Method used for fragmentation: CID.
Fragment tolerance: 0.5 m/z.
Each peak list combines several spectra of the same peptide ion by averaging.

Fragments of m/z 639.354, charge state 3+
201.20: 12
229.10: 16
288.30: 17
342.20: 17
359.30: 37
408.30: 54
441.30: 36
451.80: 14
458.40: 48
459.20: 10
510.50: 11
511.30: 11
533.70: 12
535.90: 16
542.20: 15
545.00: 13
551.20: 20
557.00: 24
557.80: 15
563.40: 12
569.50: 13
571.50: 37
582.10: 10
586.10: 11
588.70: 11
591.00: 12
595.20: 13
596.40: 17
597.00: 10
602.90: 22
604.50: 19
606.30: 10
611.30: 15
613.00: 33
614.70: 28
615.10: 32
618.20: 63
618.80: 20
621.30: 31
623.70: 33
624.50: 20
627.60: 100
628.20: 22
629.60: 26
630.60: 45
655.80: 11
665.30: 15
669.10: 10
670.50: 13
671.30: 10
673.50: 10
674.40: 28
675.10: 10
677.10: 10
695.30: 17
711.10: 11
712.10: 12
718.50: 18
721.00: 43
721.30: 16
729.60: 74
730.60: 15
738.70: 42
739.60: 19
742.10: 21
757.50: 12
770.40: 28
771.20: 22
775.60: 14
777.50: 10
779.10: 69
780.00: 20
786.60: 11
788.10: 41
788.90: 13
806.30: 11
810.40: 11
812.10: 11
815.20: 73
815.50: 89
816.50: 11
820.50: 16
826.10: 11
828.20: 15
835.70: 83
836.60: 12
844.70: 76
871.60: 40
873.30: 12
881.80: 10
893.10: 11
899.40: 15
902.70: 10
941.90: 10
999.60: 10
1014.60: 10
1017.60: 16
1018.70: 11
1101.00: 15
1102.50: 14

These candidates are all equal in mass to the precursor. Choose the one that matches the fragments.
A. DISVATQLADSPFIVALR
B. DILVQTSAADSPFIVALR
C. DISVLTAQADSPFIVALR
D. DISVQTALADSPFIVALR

Answer B: DILVQTSAADSPFIVALR. Count the b and y ions that match: 17 for A, 25 for B, 18 for C and 16 for D.

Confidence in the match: 0.99
Peak annotations:
m/z 201.20: a2
m/z 229.10: b2
m/z 288.30: y2
m/z 342.20: b3
m/z 359.30: y3
m/z 408.30: y7++
m/z 441.30: b4
m/z 458.40: y4
m/z 459.20: y4 isotope
m/z 545.00: y10++
m/z 569.50: b5
m/z 571.50: y5
m/z 623.70: y12++
m/z 670.50: b6
m/z 673.50: b13++
m/z 674.40: y13++
m/z 718.50: y6
m/z 721.00: b14-H2O++
m/z 738.70: y14++
m/z 757.50: b7
m/z 788.10: y15++
m/z 815.20: b16++
m/z 815.50: y7
m/z 816.50: y7 isotope
m/z 844.70: y16++
m/z 871.60: b17++
m/z 899.40: b9
m/z 902.70: y8
m/z 1014.60: b10
m/z 1017.60: y9
m/z 1018.70: y9 isotope